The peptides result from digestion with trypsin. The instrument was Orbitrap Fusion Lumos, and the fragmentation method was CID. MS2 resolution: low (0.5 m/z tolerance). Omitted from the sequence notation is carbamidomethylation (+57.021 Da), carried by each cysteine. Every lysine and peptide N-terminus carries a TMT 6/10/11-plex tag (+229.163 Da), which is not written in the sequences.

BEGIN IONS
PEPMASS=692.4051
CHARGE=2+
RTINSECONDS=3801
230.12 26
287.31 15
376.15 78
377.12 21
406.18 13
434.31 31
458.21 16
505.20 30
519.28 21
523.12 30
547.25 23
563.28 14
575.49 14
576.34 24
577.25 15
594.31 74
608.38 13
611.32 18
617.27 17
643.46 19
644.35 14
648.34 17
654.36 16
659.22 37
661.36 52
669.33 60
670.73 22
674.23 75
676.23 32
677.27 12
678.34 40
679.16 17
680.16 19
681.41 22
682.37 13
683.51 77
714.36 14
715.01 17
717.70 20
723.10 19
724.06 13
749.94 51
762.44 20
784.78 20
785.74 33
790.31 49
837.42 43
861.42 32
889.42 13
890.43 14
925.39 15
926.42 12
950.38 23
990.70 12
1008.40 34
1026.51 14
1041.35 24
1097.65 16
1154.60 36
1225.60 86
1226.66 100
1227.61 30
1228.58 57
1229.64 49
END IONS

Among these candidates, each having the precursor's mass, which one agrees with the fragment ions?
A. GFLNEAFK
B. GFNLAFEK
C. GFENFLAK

Candidate A. The number of matched b and y ions is 14 for A, 9 for B and 8 for C.

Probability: 0.99
Interpreted peaks: y1 at 376.15, y2 at 523.12, y3 at 594.31, y5 at 837.42, y6 at 950.38, y7 at 1097.65, b1 at 287.31, b2 at 434.31, b3 at 547.25, b4 at 661.36, b5 at 790.31, b6 at 861.42, b7 at 1008.40, y2-H2O at 505.20, y3-H2O at 576.34, b4-H2O at 643.46, a2 at 406.18, a3 at 519.28, precursor-H2O++ at 683.51, y1 13C at 377.12